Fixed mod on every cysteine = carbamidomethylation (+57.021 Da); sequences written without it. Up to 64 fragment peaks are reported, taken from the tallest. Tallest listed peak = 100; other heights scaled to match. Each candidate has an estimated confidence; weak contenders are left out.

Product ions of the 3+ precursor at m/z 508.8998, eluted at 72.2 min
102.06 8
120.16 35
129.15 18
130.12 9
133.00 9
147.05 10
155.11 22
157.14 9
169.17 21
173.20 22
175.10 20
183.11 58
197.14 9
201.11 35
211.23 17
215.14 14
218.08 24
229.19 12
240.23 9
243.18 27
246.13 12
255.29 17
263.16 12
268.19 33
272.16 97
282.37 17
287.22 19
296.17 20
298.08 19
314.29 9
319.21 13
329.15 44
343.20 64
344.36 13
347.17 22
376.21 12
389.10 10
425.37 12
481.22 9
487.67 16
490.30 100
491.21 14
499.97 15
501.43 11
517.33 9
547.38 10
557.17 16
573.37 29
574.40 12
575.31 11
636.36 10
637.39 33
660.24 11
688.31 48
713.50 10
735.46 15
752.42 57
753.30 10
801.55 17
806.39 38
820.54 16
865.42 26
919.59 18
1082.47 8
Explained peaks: y4 (490.30), y2 (272.16), y3 (343.20), b2-H2O (183.11), y6 (752.42), b2 (201.11), immonium F (120.16), y5 (637.39), y7 (865.42), a2 (173.20), y1 (175.10), b3-H2O (296.17), y4 isotope (491.21), y5++ (319.21), b6 (660.24), y6 isotope (753.30), b3 (314.29), y1-H2O (157.14), a1 (102.06), y9 (1082.47)
Best candidate: EAIEGCLDM(ox)FAPR
How sure: very strong, 99%
Also possible: none in contention
Precursor error: +1.8 ppm
Protein's organism: Salmonella phage
Residues the ladder does not order: E1-A2, G5-C6

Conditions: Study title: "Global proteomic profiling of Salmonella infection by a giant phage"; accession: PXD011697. Sample origin: Salmonella phage SPN3US. Sample details: material: cells; medium: M9CA medium with glucose. Digestion enzyme: trypsin. Which instrument? Orbitrap Fusion Lumos. Fragment m/z values are accurate only to about 0.5.